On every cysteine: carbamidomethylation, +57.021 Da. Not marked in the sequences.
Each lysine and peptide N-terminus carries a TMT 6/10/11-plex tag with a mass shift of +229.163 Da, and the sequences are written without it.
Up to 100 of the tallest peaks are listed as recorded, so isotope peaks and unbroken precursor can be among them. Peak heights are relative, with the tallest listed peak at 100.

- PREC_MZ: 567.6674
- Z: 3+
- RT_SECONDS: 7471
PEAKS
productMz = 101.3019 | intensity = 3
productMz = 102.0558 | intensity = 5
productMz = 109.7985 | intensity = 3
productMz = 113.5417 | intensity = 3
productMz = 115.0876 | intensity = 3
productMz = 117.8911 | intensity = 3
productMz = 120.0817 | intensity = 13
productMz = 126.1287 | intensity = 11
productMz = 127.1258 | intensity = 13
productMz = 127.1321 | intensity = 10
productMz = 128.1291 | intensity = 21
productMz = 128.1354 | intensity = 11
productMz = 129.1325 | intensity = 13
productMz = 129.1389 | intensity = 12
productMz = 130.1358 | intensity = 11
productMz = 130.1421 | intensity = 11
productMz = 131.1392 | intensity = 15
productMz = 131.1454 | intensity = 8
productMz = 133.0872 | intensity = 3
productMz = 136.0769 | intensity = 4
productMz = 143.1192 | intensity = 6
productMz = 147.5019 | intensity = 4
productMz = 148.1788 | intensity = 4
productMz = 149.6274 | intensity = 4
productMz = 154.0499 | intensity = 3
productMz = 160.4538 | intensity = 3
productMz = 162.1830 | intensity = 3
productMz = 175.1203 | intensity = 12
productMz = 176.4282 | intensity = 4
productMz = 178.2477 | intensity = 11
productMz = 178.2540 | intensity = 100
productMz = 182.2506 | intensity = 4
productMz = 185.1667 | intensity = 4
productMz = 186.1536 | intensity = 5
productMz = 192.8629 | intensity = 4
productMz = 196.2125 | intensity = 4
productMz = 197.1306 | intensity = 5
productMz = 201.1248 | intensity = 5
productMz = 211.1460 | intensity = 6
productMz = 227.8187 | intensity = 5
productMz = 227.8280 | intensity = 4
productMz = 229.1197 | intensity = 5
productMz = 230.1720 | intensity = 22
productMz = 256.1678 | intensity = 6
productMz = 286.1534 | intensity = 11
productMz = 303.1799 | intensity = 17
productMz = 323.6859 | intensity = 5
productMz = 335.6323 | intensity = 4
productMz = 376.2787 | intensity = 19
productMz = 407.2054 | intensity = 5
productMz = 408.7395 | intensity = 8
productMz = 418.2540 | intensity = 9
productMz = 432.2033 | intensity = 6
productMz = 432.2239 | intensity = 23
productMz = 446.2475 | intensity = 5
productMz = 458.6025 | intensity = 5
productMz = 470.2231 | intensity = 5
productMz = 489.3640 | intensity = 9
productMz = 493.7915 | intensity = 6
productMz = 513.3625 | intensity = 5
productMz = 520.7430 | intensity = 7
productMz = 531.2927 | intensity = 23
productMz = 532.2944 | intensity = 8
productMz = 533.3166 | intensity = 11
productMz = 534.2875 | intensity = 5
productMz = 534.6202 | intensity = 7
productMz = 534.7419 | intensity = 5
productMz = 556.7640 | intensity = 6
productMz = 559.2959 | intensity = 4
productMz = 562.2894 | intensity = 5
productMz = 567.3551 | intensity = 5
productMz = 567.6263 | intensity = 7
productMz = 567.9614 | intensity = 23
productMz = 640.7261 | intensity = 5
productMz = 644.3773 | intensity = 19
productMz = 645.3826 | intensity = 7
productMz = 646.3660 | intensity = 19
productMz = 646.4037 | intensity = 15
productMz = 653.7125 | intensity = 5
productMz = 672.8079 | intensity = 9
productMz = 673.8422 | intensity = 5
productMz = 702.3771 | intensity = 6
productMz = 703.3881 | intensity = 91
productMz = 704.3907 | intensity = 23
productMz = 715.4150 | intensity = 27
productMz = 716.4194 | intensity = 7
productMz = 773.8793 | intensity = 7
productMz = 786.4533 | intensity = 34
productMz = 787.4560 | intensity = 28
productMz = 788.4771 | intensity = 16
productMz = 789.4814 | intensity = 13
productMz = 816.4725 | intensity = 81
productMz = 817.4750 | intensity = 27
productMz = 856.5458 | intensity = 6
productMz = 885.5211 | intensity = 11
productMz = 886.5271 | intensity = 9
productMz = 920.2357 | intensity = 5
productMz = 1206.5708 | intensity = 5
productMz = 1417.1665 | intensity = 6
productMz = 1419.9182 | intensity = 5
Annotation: E immonium 102.0558, reporter ion 126.1287, reporter ion 127.1258, reporter ion 127.1321, reporter ion 128.1291, reporter ion 128.1354, reporter ion 129.1325, reporter ion 129.1389, reporter ion 130.1358, reporter ion 130.1421, reporter ion 131.1392, reporter ion 131.1454, y1 175.1203, int ID-28 201.1248, int ID 229.1197, cleaved tag 230.1720, int AAL 256.1678, y3-17 286.1534, y3 303.1799, b2 418.2540, y4 432.2239, y5 531.2927, y5+i 532.2944, y6 644.3773, y6+i 645.3826, b4 646.3660, b5 703.3881, b5+i 704.3907, y7 715.4150, y7+i 716.4194, y8 786.4533, y8+i 787.4560, a6 788.4771, a6+i 789.4814, b6 816.4725, b6+i 817.4750, y9 885.5211, y9+i 886.5271
Peptide: STIDGLVAALVEGAR
ID confidence: 99%
Modified residues: only the fixed ones; Elemental formula: C71[13C]4H130N19[15N]O24; Theoretical neutral mass: 1699.9671 Da; Error: +7.8 ppm; Backbone bonds with an ion: 11 of 14; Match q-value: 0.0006; Protein match: uroporphyrinogen-III C-methyltransferase (Dhaf_0701, B8FVX9); Location: 489-503; Taxon: Desulfitobacterium hafniense; Measured neutral mass: 1699.980 Da; Order not shown by the fragments: S1-T2, I3-D4, G13-A14

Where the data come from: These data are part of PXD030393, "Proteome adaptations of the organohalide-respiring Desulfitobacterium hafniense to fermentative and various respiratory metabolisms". The biological material was derived from Desulfitobacterium hafniense DCB-2. Experimental condition: strain: DCB-2; material: cells; extract: OFF-Gel peptide fraction; fraction: 01. The protein sample was treated with trypsin for digestion. The measurements used Orbitrap Fusion Lumos as the mass spectrometer and HCD for fragmentation.